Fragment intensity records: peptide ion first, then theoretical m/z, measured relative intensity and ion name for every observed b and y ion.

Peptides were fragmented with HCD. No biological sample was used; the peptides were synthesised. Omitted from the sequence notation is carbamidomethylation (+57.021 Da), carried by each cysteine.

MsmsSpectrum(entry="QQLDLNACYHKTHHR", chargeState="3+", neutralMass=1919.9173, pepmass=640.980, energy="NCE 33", mz=[175.119, 257.124, 312.178, 339.693, 370.208, 408.223, 449.237, 489.754, 550.284, 569.770, 605.288, 662.310, 678.379, 718.852, 776.365, 805.381, 815.438, 832.907, 896.937, 978.502, 1138.532, 1209.569, 1323.612], intensity=[39.2, 15.7, 19.6, 3.9, 3.9, 15.7, 21.6, 5.9, 45.1, 17.7, 45.1, 72.6, 31.4, 76.5, 100.0, 2.0, 27.4, 78.4, 2.0, 9.8, 7.8, 3.9, 2.0], assignment=["y1", "b2", "y2", "y5++", "b3", "y6++", "y3", "y7++", "y4", "y8++", "y9++", "y10++", "y5", "y11++", "y12++", "b13++", "y6", "y13++", "y14++", "y7", "y8", "y9", "y10"])

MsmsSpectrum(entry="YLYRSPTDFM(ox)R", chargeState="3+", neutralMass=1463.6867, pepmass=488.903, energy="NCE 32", mz=[175.119, 235.115, 277.155, 322.154, 469.223, 513.245, 584.250, 594.777, 651.319, 683.351, 685.297, 782.350, 869.382], intensity=[10.3, 1.5, 10.3, 1.5, 16.2, 5.9, 10.3, 100.0, 50.0, 4.4, 4.4, 2.9, 4.4], assignment=["y1", "y3++", "b2", "y2", "y3", "y8++", "y4", "y9++", "y10++", "b5", "y5", "y6", "y7"])

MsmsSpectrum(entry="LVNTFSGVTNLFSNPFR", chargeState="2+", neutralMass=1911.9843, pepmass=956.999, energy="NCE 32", mz=[175.119, 213.160, 322.187, 327.203, 419.240, 428.250, 533.283, 575.319, 620.315, 626.328, 662.351, 719.372, 767.383, 818.441, 880.468, 919.488, 994.510, 1033.531, 1095.558, 1146.615, 1194.627, 1251.648, 1338.680, 1485.749, 1586.796, 1700.839], intensity=[11.0, 31.0, 3.0, 20.0, 38.0, 17.0, 14.0, 3.0, 31.0, 1.0, 2.0, 3.0, 37.0, 3.0, 15.0, 1.0, 23.0, 1.0, 78.0, 1.0, 15.0, 56.0, 100.0, 33.0, 11.0, 8.0], assignment=["y1", "b2", "y2", "b3", "y3", "b4", "y4", "b5", "y5", "y11++", "b6", "b7", "y6", "b8", "y7", "b9", "y8", "b10", "y9", "b11", "y10", "y11", "y12", "y13", "y14", "y15"])

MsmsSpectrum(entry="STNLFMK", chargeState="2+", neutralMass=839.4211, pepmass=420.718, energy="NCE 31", mz=[147.113, 189.087, 278.153, 303.130, 377.202, 416.214, 425.222, 538.306, 563.282, 652.349, 753.396], intensity=[58.0, 46.0, 77.0, 11.0, 2.0, 5.0, 71.0, 38.0, 1.0, 100.0, 19.0], assignment=["y1", "b2", "y2", "b3", "y6++", "b4", "y3", "y4", "b5", "y5", "y6"])

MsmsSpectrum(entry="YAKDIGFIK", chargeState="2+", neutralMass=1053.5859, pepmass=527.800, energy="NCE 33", mz=[147.113, 235.108, 260.197, 363.203, 398.205, 407.265, 410.750, 446.269, 464.287, 478.230, 577.371, 591.314, 648.335, 692.398, 795.404, 820.493, 891.530, 908.488], intensity=[72.0, 26.0, 31.0, 4.0, 2.0, 8.0, 66.0, 54.0, 36.0, 25.0, 51.0, 9.0, 13.0, 100.0, 33.0, 82.0, 49.0, 8.0], assignment=["y1", "b2", "y2", "b3", "b7++", "y3", "y7++", "y8++", "y4", "b4", "y5", "b5", "b6", "y6", "b7", "y7", "y8", "b8"])

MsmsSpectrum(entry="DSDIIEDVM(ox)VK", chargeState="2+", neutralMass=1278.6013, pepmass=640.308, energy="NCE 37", mz=[147.113, 203.066, 246.181, 318.093, 393.217, 431.177, 492.285, 607.312, 736.355, 849.439, 962.523, 1077.550], intensity=[10.0, 19.0, 13.0, 100.0, 24.0, 13.0, 17.0, 15.0, 31.0, 33.0, 4.0, 2.0], assignment=["y1", "b2", "y2", "b3", "y3", "b4", "y4", "y5", "y6", "y7", "y8", "y9"])

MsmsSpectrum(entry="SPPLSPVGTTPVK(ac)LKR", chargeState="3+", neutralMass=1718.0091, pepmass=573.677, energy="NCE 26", mz=[185.092, 282.145, 391.766, 395.229, 482.261, 521.324, 619.385, 662.901, 719.443, 767.969, 782.525, 883.572, 1041.641, 1237.763], intensity=[15.0, 2.0, 5.0, 3.0, 3.0, 2.0, 25.0, 23.0, 7.0, 100.0, 9.0, 2.0, 3.0, 3.0], assignment=["b2", "b3", "y6++", "b4", "b5", "y9++", "y11++", "y12++", "y13++", "y14++", "y6", "y7", "y9", "y11"])

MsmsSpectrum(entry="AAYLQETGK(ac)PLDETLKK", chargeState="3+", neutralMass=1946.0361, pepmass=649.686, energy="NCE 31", mz=[143.081, 147.113, 275.208, 306.145, 388.292, 419.229, 472.277, 489.340, 547.287, 557.329, 585.840, 618.382, 636.364, 676.330, 700.885, 733.409, 764.914, 777.378, 821.457, 834.399, 846.493, 902.988, 938.507, 943.546, 1113.651, 1170.673, 1271.721, 1400.763], intensity=[8.0, 4.0, 4.0, 33.0, 2.0, 4.0, 18.0, 5.0, 2.0, 4.0, 5.0, 10.0, 10.0, 2.0, 17.0, 14.0, 20.0, 1.0, 25.0, 2.0, 6.0, 12.0, 2.0, 100.0, 4.0, 10.0, 12.0, 6.0], assignment=["b2", "y1", "y2", "b3", "y3", "b4", "y8++", "y4", "b5", "y9++", "y10++", "y5", "y11++", "b6", "y12++", "y6", "y13++", "b7", "y14++", "b8", "y7", "y15++", "y16++", "y8", "y9", "y10", "y11", "y12"])

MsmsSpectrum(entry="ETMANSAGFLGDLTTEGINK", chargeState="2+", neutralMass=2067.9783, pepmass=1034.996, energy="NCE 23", mz=[147.113, 261.156, 362.138, 374.240, 431.261, 433.175, 547.218, 560.304, 634.250, 661.352, 705.287, 762.399, 818.912, 854.431, 875.483, 909.377, 919.951, 970.475, 990.510, 1022.461, 1047.532, 1079.483, 1160.616, 1194.510, 1307.684, 1364.706, 1408.641, 1435.743, 1522.775, 1636.818, 1638.732], intensity=[3.0, 30.0, 7.0, 3.0, 40.0, 12.0, 17.0, 17.0, 9.0, 24.0, 12.0, 22.0, 9.0, 14.0, 13.0, 17.0, 18.0, 3.0, 19.0, 22.0, 100.0, 5.0, 56.0, 7.0, 23.0, 70.0, 6.0, 29.0, 18.0, 11.0, 3.0], assignment=["y1", "y2", "b3", "y3", "y4", "b4", "b5", "y5", "b6", "y6", "b7", "y7", "y16++", "y17++", "y8", "b9", "y18++", "y19++", "y9", "b10", "y10", "b11", "y11", "b12", "y12", "y13", "b14", "y14", "y15", "y16", "b16"])

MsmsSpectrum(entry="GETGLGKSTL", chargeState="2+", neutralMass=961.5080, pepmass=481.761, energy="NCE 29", mz=[132.102, 187.071, 233.150, 288.119, 309.695, 320.182, 345.140, 388.729, 416.214, 448.277, 458.225, 505.298, 515.246, 618.382, 643.341, 675.404, 730.373, 776.451, 831.421], intensity=[26.0, 69.0, 9.0, 19.0, 5.0, 4.0, 7.0, 27.0, 3.0, 9.0, 8.0, 100.0, 2.0, 39.0, 3.0, 73.0, 7.0, 66.0, 15.0], assignment=["y1", "b2", "y2", "b3", "y6++", "y3", "b4", "y8++", "b9++", "y4", "b5", "y5", "b6", "y6", "b7", "y7", "b8", "y8", "b9"])

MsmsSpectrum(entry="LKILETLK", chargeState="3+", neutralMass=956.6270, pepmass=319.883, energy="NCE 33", mz=[147.113, 242.186, 260.197, 355.270, 361.245, 468.354, 490.287, 603.371, 698.445, 716.455], intensity=[100.0, 35.0, 35.0, 31.0, 33.0, 4.0, 15.0, 17.0, 6.0, 10.0], assignment=["y1", "b2", "y2", "b3", "y3", "b4", "y4", "y5", "b6", "y6"])

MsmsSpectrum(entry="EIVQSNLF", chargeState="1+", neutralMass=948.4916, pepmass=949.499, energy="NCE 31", mz=[243.134, 279.170, 342.202, 470.261, 557.293, 608.304, 671.336, 784.420], intensity=[100.0, 13.0, 35.0, 22.0, 22.0, 19.0, 11.0, 16.0], assignment=["b2", "y2", "b3", "b4", "b5", "y5", "b6", "b7"])